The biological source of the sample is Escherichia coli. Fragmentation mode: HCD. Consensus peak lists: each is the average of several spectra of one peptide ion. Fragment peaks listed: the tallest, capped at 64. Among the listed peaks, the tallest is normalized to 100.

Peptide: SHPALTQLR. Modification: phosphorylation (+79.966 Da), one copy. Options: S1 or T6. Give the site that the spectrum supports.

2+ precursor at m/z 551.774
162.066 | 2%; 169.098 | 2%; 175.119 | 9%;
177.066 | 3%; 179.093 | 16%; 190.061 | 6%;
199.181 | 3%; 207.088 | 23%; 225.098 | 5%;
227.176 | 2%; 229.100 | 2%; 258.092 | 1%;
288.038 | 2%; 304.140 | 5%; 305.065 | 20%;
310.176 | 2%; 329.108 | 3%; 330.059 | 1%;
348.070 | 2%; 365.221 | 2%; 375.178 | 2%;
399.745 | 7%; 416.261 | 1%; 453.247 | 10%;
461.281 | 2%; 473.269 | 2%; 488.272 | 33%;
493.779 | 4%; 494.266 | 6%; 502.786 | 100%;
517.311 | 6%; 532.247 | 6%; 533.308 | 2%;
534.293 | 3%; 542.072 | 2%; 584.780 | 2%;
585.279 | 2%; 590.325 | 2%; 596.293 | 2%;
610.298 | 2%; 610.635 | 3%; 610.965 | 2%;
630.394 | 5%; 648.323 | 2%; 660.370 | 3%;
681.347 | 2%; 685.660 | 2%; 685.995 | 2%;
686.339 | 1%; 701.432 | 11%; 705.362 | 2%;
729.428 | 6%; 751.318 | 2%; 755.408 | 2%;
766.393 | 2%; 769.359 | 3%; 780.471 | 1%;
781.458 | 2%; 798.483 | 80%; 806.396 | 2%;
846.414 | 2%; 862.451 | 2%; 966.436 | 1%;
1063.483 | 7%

It sits on S1: S[Phospho]HPALTQLR. When tested against b2 at 305.065, y6 at 701.432 and y7 at 798.483, the placement at S1 holds and the placement at T6 does not.

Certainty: confident
Fragment matches: internal PA 169.098, y1 175.119, b2-H3PO4 207.088, b3-H3PO4 304.140, b2 305.065, b4-H3PO4 375.178, y7^2 399.745, y3 416.261, precursor-H3PO4^2 502.786, y4 517.311, y5 630.394, y6 701.432, y7-H2O 780.471, y7-NH3 781.458, y7 798.483